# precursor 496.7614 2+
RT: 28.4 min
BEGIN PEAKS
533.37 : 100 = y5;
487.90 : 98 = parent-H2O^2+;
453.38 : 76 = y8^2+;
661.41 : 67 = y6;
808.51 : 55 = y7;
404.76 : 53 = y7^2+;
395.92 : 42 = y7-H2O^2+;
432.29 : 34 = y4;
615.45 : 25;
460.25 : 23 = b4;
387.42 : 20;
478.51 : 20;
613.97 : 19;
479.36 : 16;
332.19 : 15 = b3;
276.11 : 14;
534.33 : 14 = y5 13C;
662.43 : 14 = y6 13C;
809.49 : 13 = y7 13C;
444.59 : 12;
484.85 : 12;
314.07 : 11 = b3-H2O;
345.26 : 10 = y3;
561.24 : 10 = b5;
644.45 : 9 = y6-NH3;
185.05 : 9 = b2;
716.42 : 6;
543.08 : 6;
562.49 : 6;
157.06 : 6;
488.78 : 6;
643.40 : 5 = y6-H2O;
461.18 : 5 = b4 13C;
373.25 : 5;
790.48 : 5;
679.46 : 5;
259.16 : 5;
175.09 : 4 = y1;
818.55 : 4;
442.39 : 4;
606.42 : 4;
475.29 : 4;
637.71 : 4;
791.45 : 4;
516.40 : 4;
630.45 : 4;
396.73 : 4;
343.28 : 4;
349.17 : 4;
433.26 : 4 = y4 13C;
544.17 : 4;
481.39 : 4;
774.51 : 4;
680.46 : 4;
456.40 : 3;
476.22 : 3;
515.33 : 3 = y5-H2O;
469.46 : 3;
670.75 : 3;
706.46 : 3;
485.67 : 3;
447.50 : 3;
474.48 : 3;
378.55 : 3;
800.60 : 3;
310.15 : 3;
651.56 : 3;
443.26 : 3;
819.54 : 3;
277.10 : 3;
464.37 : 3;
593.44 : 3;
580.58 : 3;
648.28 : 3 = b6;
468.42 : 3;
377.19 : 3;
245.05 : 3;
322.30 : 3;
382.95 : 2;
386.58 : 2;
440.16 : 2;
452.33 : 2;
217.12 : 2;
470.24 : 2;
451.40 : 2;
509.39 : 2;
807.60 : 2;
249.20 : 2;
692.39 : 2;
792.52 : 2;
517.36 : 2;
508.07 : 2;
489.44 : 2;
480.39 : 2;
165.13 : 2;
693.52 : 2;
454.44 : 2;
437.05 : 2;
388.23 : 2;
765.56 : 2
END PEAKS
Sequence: SPFQTSGLR
Estimated confidence: near certain
Modified residues: none
Chemical formula: C43H69N13O14
Calculated mass: 991.5087 Da
Explained intensity: 65%
Cleavages seen: 7 of 8

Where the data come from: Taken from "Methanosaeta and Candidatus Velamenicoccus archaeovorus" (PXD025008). Conditions of this sample: run type: fraction series; organism: Methanosaeta and Candidatus Velamenicoccus archaeovorus (enrichment culture); material: cells; medium: methanogenic medium with limonene as carbon source; extract: 10 000 S pellet (10kS cells); fraction: gel slice 04. Enzymatic digestion was performed using trypsin. Which instrument and fragmentation? LTQ Orbitrap Velos and CID. Fragment m/z values are accurate only to about 0.5.